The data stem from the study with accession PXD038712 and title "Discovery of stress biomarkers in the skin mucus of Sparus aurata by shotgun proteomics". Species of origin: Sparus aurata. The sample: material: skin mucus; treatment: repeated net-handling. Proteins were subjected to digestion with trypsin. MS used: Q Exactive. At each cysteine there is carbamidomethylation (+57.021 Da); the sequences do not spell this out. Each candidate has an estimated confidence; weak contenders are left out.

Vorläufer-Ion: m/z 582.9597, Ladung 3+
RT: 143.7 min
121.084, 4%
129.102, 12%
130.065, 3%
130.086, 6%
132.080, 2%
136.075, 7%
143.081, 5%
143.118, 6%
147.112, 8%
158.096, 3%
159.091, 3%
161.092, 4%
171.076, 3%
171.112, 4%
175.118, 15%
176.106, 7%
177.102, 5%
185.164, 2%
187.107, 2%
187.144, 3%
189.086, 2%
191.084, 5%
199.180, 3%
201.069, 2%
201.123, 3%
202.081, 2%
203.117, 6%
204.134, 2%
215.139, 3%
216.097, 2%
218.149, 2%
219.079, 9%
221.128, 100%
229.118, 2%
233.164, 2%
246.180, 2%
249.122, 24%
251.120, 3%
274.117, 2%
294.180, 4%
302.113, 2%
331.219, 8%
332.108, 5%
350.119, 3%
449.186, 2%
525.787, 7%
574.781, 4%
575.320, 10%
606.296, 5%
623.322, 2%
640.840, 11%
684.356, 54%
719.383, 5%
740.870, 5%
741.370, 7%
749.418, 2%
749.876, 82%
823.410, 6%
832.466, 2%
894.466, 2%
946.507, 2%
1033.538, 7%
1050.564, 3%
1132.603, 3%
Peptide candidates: {"TFMSMVSNLLYERR": 0.99}
Mods: none; Formula: C76H123N21O22S2; Explained intensity: 75%; Backbone bonds with an ion: 9 of 13; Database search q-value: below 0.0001; Measured neutral mass: 1745.857 Da; Stretches of unproven order: S7-L10, Y11-E12
Labelled peaks: 136.075 immonium Y, 175.118 y1, 187.107 VS internal, 191.084 MS-CO internal, 201.069 MS-H2O internal, 202.081 SN internal, 219.079 MS internal, 221.128 a2, 249.122 b2, 331.219 y2, 332.108 MSM-H2O internal, 350.119 MSM internal, 449.186 b4-H2O, 525.787 y8++, 575.320 y9++, 606.296 y4-NH3, 623.322 y4, 640.840 y10++, 684.356 y11++, 719.383 y5-NH3, 740.870 y12-H2O++, 741.370 y12-NH3++, 749.876 y12++, 823.410 y13++, 832.466 y6-NH3, 946.507 y7-NH3, 1033.538 y8-NH3, 1050.564 y8, 1132.603 y9-NH3